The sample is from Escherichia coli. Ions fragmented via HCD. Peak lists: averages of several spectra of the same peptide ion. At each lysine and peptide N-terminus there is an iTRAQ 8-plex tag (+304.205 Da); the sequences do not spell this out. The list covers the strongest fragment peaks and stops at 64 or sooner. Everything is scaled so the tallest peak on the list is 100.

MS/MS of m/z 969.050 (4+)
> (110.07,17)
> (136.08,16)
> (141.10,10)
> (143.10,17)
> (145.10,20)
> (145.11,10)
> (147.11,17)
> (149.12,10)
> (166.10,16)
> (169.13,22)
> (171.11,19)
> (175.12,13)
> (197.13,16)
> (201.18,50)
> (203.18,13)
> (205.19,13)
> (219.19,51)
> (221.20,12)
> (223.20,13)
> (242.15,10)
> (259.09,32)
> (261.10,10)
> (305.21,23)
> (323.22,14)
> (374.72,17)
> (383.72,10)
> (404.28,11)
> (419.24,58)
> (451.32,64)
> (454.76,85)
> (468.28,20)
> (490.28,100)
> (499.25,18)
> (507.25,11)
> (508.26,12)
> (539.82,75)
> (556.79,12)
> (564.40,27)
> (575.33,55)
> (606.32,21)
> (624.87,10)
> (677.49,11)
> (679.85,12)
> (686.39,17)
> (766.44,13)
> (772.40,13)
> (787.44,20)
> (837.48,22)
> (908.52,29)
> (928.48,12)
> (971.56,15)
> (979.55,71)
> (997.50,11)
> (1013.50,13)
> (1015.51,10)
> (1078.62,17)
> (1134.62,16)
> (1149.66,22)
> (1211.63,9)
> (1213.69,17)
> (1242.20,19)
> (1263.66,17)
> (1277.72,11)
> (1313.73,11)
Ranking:
1) FGVSAAAAVAVAAGPVEAAEEKTEFDVILK - 90%
Elemental formula: C155[13C]21H286N41[15N]3O52 | Calculated mass: 3872.1703 Da | Bond coverage: 12 of 29 | Species: Escherichia coli | Residues the ladder does not order: F1-A5, V11-A12, P15-V27
Annotation: 979.55 -> b8+; 451.32 -> y1+; 908.52 -> b7+; 564.40 -> y2+; 305.21 -> tag ion; 837.48 -> b6+; 1149.66 -> b10+; 1242.20 -> y17++; 1213.69 -> y16++; 1078.62 -> b9+; 971.56 -> y11-NH3++; 766.44 -> b5+; 677.49 -> y3+; 1277.72 -> y18++; 242.15 -> internal AAV